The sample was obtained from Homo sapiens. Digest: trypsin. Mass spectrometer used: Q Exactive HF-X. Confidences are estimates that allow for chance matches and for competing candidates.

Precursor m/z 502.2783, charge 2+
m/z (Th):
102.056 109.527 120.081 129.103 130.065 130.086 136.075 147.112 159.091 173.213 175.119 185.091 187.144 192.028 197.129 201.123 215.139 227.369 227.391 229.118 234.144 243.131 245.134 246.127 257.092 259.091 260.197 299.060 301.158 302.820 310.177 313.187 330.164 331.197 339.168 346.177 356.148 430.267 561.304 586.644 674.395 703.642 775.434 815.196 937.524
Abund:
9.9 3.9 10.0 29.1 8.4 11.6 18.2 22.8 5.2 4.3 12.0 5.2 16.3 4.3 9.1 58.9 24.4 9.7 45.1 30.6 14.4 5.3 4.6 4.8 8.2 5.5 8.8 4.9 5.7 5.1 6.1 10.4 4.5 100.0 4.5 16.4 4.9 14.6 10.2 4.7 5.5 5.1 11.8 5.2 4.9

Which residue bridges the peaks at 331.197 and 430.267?
The spacing comes out at 99.070. That corresponds to valine (V), residue mass 99.068.

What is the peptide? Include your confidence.
VETLMVPSK - secure

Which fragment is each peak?
m/z 147.112: y1
m/z 234.144: y2
m/z 331.197: y3
m/z 430.267: y4
m/z 561.304: y5
m/z 674.395: y6
m/z 775.434: y7
m/z 229.118: b2
m/z 330.164: b3
m/z 129.103: y1-H2O
m/z 130.086: y1-NH3
m/z 313.187: y3-H2O
m/z 201.123: a2
m/z 185.091: int(PS)
m/z 187.144: int(TL-CO)
m/z 197.129: int(VP)
m/z 215.139: int(TL)
m/z 346.177: int(TLM)
m/z 102.056: imm E

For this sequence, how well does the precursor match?
+0.1 ppm, based on a calculated m/z of 502.2783.

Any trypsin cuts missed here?
None.